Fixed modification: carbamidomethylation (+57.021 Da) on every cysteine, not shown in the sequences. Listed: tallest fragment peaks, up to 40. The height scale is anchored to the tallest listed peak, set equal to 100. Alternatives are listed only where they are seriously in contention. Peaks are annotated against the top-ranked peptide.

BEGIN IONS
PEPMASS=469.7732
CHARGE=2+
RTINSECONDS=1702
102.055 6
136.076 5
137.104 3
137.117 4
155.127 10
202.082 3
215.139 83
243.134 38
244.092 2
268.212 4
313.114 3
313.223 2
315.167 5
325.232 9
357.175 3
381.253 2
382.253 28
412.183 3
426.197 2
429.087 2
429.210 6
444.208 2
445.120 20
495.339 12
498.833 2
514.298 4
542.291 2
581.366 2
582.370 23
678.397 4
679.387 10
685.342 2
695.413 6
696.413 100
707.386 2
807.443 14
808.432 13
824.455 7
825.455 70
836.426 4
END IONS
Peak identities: 155.127 (y1) | 268.212 (y2) | 325.232 (y3) | 382.253 (y4) | 495.339 (y5) | 582.370 (y6) | 696.413 (y7) | 825.455 (y8) | 243.134 (b2) | 357.175 (b3) | 444.208 (b4) | 137.117 (y1-H2O) | 678.397 (y7-H2O) | 679.387 (y7-NH3) | 807.443 (y8-H2O) | 808.432 (y8-NH3) | 426.197 (b4-H2O) | 215.139 (a2) | 202.082 (internal NS) | 244.092 (internal EN) | 315.167 (internal NSL) | 102.055 (E immonium)
Shortlist:
- LENSLGGIK[Label:13C(6)15N(2)]: 99%
Modified residues: a heavy SILAC label on K9
Theoretical neutral mass: 937.5324 Da
Precursor mass error: -0.6 ppm
Intensity explained: 85%
Backbone bonds with an ion: 8 of 8
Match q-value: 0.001
Protein: Small ribosomal subunit protein uS2 (rpsB, P0A7V2)
Location: 144-152
Species: Escherichia coli
Observed mass: 937.532 Da
Order not fixed by the main ion series: none

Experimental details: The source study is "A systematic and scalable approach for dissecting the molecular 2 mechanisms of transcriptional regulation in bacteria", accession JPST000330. Material from Escherichia coli was analysed. Proteins were subjected to digestion with trypsin. The measurements used LTQ Orbitrap Elite as the mass spectrometer and HCD for fragmentation.